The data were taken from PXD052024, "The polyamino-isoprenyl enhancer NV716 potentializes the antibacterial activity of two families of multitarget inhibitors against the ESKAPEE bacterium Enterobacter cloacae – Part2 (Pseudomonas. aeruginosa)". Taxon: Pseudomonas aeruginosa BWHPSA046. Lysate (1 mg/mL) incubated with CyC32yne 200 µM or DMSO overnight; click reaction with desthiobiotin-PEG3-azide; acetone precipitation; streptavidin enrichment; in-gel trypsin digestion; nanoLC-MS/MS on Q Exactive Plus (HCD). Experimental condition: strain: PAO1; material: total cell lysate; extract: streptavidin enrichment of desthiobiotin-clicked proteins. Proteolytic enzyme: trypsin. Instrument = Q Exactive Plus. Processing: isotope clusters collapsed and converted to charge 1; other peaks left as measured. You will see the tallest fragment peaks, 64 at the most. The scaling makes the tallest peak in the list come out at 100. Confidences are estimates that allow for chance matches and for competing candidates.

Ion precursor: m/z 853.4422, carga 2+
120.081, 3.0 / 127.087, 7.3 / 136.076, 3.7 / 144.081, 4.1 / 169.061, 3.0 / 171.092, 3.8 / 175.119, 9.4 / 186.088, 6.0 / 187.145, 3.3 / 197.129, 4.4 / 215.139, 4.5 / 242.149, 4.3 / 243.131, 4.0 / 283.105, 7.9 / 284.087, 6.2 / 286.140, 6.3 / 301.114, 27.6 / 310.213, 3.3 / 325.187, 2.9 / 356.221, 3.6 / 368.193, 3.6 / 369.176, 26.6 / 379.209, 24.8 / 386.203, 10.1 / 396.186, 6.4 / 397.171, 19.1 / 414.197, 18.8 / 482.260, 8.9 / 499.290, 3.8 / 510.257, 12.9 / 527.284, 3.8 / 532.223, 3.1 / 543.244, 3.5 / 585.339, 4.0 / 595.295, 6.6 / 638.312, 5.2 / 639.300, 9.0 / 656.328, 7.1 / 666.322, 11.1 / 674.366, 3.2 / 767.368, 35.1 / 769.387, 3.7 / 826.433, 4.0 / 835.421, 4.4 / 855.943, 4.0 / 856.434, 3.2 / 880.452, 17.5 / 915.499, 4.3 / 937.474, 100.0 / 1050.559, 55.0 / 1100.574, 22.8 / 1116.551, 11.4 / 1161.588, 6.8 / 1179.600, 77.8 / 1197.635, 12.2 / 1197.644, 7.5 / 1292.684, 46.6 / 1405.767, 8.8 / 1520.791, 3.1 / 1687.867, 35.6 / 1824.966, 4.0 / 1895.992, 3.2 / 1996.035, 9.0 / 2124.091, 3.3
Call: QGDIIELGITATDFGR
P(correct): 0.99
Modifications: none | Monoisotopic mass: 1704.8683 Da | Bond coverage: 11 of 15 | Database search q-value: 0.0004 | Measured neutral mass: 1704.870 Da
Explained peaks: [(175.119, "y1 +R"), (379.209, "y3 +FG"), (666.322, "y6 +ATD"), (767.368, "y7 +T"), (880.452, "y8 +I"), (937.474, "y9 +G"), (1050.559, "y10 +L"), (1179.600, "y11 +E"), (1292.684, "y12 +I"), (1405.767, "y13 +I"), (1520.791, "y14 +D"), (186.088, "b2 +QG"), (301.114, "b3 +D"), (414.197, "b4 +I"), (527.284, "b5 +I"), (656.328, "b6 +E"), (826.433, "b8 +LG"), (1161.588, "y11-H2O"), (169.061, "b2-NH3"), (283.105, "b3-H2O"), (284.087, "b3-NH3"), (396.186, "b4-H2O"), (397.171, "b4-NH3"), (510.257, "b5-NH3"), (638.312, "b6-H2O"), (639.300, "b6-NH3"), (386.203, "a4"), (499.290, "a5"), (187.145, "internal IT-CO"), (197.129, "internal IT-H2O"), (215.139, "internal IT"), (286.140, "internal GDI"), (120.081, "immonium F")]